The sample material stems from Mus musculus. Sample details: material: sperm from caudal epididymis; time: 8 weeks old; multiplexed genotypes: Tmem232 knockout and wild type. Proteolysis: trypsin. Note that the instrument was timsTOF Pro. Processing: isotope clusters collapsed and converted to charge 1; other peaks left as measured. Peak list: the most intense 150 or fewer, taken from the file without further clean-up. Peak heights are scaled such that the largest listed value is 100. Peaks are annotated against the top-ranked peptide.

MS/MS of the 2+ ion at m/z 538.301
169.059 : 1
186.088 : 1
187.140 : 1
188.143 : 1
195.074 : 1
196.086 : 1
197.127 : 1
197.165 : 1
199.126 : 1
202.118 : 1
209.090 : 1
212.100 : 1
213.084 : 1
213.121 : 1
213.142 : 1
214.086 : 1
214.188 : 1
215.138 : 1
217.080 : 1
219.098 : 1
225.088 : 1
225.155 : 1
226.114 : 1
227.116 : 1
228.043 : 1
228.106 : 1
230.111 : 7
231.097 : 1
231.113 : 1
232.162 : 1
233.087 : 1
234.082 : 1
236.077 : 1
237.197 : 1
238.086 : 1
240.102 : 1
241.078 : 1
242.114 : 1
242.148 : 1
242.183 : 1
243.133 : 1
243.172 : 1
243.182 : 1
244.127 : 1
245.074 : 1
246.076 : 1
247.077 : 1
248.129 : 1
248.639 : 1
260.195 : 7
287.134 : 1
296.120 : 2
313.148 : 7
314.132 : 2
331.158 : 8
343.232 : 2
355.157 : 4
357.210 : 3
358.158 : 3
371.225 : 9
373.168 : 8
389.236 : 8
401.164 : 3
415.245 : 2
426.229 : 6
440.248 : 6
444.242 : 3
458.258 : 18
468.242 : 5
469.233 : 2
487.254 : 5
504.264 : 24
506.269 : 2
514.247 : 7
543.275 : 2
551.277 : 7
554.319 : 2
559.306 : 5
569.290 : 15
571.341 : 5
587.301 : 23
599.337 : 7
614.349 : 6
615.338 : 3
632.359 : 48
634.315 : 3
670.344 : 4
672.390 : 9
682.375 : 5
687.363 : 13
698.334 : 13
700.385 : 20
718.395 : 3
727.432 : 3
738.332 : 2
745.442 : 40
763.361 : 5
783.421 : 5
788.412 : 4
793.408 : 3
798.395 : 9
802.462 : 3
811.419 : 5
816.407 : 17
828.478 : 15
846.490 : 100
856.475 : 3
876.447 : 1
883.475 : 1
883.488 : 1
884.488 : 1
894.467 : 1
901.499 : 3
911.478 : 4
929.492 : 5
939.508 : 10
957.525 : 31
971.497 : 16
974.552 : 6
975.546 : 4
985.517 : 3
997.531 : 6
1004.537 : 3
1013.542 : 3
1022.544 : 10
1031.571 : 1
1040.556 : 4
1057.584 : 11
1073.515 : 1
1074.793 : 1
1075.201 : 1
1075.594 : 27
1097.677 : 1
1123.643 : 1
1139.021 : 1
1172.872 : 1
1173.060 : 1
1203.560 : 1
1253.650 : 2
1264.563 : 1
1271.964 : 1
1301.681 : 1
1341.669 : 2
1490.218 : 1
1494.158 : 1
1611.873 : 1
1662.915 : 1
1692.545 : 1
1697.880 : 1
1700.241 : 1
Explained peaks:
y7 846.490
y5 632.359
y6 745.442
y8-NH3 957.525
precursor 1075.594
y4 504.264
internal TLKD 458.258
b7 816.407
y7-H2O 828.478
b6 687.363
b7-H2O 798.395
y3-H2O 371.225
b3 331.158
y3 389.236
internal KDE 373.168
b2 230.111
b3-H2O 313.148
y2 260.195
y5-H2O 614.349
b4-H2O 426.229
y8 974.552
b8 929.492
a7 788.412
internal KDE-H2O 355.157
b6-NH3 670.344
b8-H2O 911.478
y5-NH3 615.338
internal LKD 357.210
internal DEL 358.158
y6-H2O 727.432
a8 901.499
b4 444.242
internal TLK 343.232
b3-NH3 314.132
b5-H2O 554.319
internal DE 245.074
internal KD 244.127
y2-H2O 242.183
b2-NH3 213.084
b2-H2O 212.100
internal DE-CO 217.080
internal TL 215.138
internal EL 243.133
a2 202.118
internal TL-H2O 197.127
internal DE isotope 246.076
b2 isotope 231.113
b2-NH3 isotope 214.086
y2-NH3 243.172
internal DE 2nd isotope 247.077
Hits:
- TQTLKDELK | almost certain, 99%
PTMs: none
Formula: C46H82N12O17
Theoretical neutral mass: 1074.5921 Da
Matched intensity: 63%
Bonds covered: 8 of 8
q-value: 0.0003
Source protein: Prostaglandin-H2 D-isomerase (Ptgds, O09114)
Location: 152-160
Precursor neutral mass: 1074.587 Da
Order not fixed by the main ion series: none